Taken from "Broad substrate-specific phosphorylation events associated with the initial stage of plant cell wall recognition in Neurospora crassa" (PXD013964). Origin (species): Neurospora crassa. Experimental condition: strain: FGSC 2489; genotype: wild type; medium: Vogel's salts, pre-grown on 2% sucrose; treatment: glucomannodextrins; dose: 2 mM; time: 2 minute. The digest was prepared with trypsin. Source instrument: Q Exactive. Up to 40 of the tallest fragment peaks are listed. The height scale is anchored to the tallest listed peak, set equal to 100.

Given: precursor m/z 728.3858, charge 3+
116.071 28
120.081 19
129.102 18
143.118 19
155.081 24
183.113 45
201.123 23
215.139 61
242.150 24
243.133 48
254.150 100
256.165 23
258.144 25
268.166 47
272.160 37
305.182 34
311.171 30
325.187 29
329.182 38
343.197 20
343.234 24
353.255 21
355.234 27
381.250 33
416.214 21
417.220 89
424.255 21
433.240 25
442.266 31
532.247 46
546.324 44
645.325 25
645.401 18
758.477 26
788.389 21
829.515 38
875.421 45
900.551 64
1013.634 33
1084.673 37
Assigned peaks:
215.139,a2
243.133,b2
254.150,internal VPG
268.166,internal PGL
381.250,internal PGLI
417.220,y4
532.247,y5
645.325,y6
788.389,y7
875.421,y8
Peptide: EIVPGLIVGGMELSE(+14.02)IDGANR (40%) or anything else (60%)
Neutral mass: 2182.136 Da